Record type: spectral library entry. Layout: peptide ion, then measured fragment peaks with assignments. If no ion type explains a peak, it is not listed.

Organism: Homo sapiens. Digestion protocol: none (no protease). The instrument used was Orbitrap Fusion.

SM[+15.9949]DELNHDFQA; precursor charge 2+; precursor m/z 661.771
101.071, 10 [immonium Q]
110.071, 20 [immonium H]
120.080, 12 [immonium F]
171.076, 15 [b2-CH4SO]
200.103, 16 [y2-H2O]
201.087, 13 [y2-NH3]
218.114, 13 [y2]
235.075, 19 [b2]
350.103, 18 [b3]
367.136, 12 [internal NHD]
652.767, 15 [p-H2O^2]
731.312, 10 [y6]
894.362, 25 [b8-CH4SO]
958.358, 41 [b8]
1041.429, 22 [b9-CH4SO]
1071.443, 20 [y9-NH3]
1077.432, 35 [a9]
1088.464, 42 [y9]
1105.427, 81 [b9]
1169.487, 16 [b10-CH4SO]
1205.491, 14 [a10]
1215.476, 30 [b10-H2O]
1233.488, 168 [b10]
1322.533, 999 [p]
Confidence in the match: high, 99%

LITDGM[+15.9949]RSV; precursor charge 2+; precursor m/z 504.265
86.097, 252 [immonium L/I]
199.181, 210 [a2]
227.176, 87 [b2]
328.224, 10 [b3]
361.220, 12 [y3]
402.210, 10 [b7^2]
501.279, 97 [y5-CH4SO]
565.279, 62 [y5]
616.306, 31 [y6-CH4SO]
680.303, 65 [y6]
717.354, 216 [y7-CH4SO]
763.341, 14 [y7-H2O]
781.352, 579 [y7]
830.436, 21 [y8-CH4SO]
890.439, 18 [b8]
894.439, 38 [y8]
1007.521, 999 [p]
Confidence in the match: high, 99%

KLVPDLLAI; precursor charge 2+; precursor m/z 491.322
84.080, 91 [immonium K-NH3]
86.096, 684 [immonium L/I]
132.102, 320 [y1]
185.092, 45 [internal PD-CO]
185.128, 15 [y2-H2O]
203.139, 205 [y2]
213.087, 108 [internal PD]
227.175, 19 [internal LL]
242.186, 21 [b2]
312.155, 19 [internal VPD]
313.260, 18 [a3]
323.244, 60 [b3-H2O]
324.228, 15 [b3-NH3]
326.171, 162 [internal PDL]
341.255, 200 [b3]
425.242, 11 [internal LVPD]
439.255, 72 [internal PDLL]
510.291, 57 [internal PDLLA]
553.335, 69 [b5]
641.387, 231 [y6]
666.419, 383 [b6]
761.490, 28 [b7-H2O]
779.503, 774 [b7]
850.539, 999 [b8]
981.636, 79 [p]
Confidence in the match: fairly high, 85%
Next best: VLKLPDIAL (very low, 15%)

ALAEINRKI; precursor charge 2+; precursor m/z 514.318
84.081, 342 [immonium K-NH3]
86.096, 537 [immonium L/I]
157.134, 401 [a2]
185.129, 234 [b2]
530.341, 180 [y4]
643.425, 266 [y5]
772.468, 271 [y6]
843.505, 999 [y7]
956.590, 118 [y8]
Confidence in the match: high, 99%

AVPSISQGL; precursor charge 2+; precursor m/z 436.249
84.045, 93 [immonium Q-NH3]
86.096, 514 [immonium L/I]
132.102, 272 [y1]
143.118, 577 [a2]
157.097, 65 [internal PS-CO]
167.082, 128 [internal PS-H2O]
171.113, 290 [b2]
173.129, 42 [internal SI-CO]
185.092, 159 [internal PS]
189.124, 238 [y2]
201.124, 65 [internal SI]
216.098, 125 [internal SQ]
280.166, 145 [internal PSI-H2O]
298.177, 93 [internal PSI]
299.173, 19 [y3-H2O]
300.156, 27 [y3-NH3]
317.182, 28 [y3]
337.188, 22 [b4-H2O]
355.198, 17 [b4]
385.209, 102 [internal PSIS]
386.206, 13 [y4-H2O]
387.188, 81 [y4-NH3]
404.214, 206 [y4]
440.287, 20 [a5]
450.272, 125 [b5-H2O]
468.282, 73 [b5]
513.268, 142 [internal PSISQ]
517.298, 11 [y5]
555.314, 19 [b6]
570.289, 163 [internal PSISQG]
665.363, 29 [b7-H2O]
683.372, 174 [b7]
701.383, 999 [y7]
740.394, 85 [b8]
Confidence in the match: high, 99%